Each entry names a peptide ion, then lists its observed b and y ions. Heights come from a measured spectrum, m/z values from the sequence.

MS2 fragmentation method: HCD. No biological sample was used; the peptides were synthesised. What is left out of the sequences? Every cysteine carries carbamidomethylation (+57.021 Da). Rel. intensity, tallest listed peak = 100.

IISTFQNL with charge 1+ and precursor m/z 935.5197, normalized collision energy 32
227.175	100 = b2;
374.203	43 = y3;
246.145	33 = y2;
314.207	26 = b3;
132.102	21 = y1;
521.272	19 = y4;
562.324	18 = b5;
690.382	17 = b6;
415.255	14 = b4;
804.425	9 = b7;
622.320	7 = y5

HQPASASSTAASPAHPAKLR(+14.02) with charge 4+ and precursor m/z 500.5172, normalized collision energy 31
566.833	100 = y11^2+;
598.404	86 = y5;
531.314	81 = y10^2+;
452.280	72 = y8^2+;
495.796	66 = y9^2+;
266.125	48 = b2;
592.284	36 = b6;
617.357	29 = y12^2+;
521.247	21 = b5;
903.552	20 = y8;
340.162	19 = b7^2+;
299.705	16 = y5^2+;
660.873	16 = y13^2+;
679.316	16 = b7;
368.235	14 = y6^2+;
434.215	14 = b4;
189.135	13 = y1;
735.462	11 = y6;
261.127	5 = b5^2+

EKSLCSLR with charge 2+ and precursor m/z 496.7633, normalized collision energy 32
735.382	100 = y6;
535.266	37 = y4;
648.350	23 = y5;
375.235	14 = y3;
432.242	13 = y7^2+;
175.119	8 = y1;
258.145	4 = b2;
345.177	4 = b3;
288.203	3 = y2

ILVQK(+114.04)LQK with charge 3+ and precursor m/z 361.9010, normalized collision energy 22
429.264	100 = y6^2+;
227.175	52 = b2;
485.806	52 = y7^2+;
630.393	44 = y4;
758.452	43 = y5;
147.113	28 = y1;
388.255	20 = y3;
379.730	17 = y5^2+;
275.171	13 = y2;
857.520	7 = y6;
696.440	6 = b5;
326.244	4 = b3;
315.700	3 = y4^2+;
348.724	2 = b5^2+;
454.302	2 = b4

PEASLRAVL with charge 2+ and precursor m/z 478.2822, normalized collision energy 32
729.462	100 = y7;
858.504	68 = y8;
227.103	29 = b2;
658.425	20 = y6;
132.102	14 = y1;
363.201	9 = b7^2+;
412.735	7 = b8^2+;
298.140	6 = b3;
571.393	5 = y5;
327.682	3 = b6^2+;
458.309	3 = y4;
725.394	3 = b7;
824.462	3 = b8;
654.357	1 = b6

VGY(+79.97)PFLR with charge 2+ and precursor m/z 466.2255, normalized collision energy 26
532.324	100 = y4;
832.375	99 = y6;
400.127	46 = b3;
416.691	35 = y6^2+;
775.354	31 = y5;
157.097	17 = b2;
175.119	8 = y1;
266.666	8 = y4^2+;
388.181	6 = y5^2+;
435.271	6 = y3;
288.203	4 = y2;
757.332	2 = b6;
644.248	1 = b5

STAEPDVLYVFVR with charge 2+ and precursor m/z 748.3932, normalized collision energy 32
1107.620	100 = y9;
683.388	18 = y5;
796.472	17 = y6;
895.540	16 = y7;
554.313	9 = y9^2+;
189.087	8 = b2;
260.124	8 = b3;
1010.567	8 = y8;
389.167	7 = b4;
1236.662	7 = y10;
1307.699	7 = y11;
421.256	6 = y3;
520.324	6 = y4;
175.119	4 = y1;
274.187	2 = y2

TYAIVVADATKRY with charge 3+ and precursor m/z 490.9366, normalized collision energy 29
603.846	100 = y11^2+;
511.785	63 = y9^2+;
265.118	53 = b2;
462.251	37 = y8^2+;
568.327	35 = y10^2+;
824.426	33 = y7;
336.155	23 = b3;
923.495	23 = y8;
412.717	14 = y7^2+;
753.389	14 = y6;
638.362	12 = y5;
1022.563	12 = y9;
685.377	9 = y12^2+;
182.081	5 = y1;
319.685	5 = y5^2+;
377.198	5 = y6^2+;
567.325	5 = y4;
338.182	2 = y2;
466.277	2 = y3

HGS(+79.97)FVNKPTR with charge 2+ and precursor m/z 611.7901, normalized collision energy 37
195.088	100 = b2;
861.494	34 = y7;
373.219	24 = y3;
615.357	24 = y5;
714.426	20 = y6;
175.119	19 = y1;
501.314	11 = y4;
362.086	3 = b3;
1028.492	2 = y8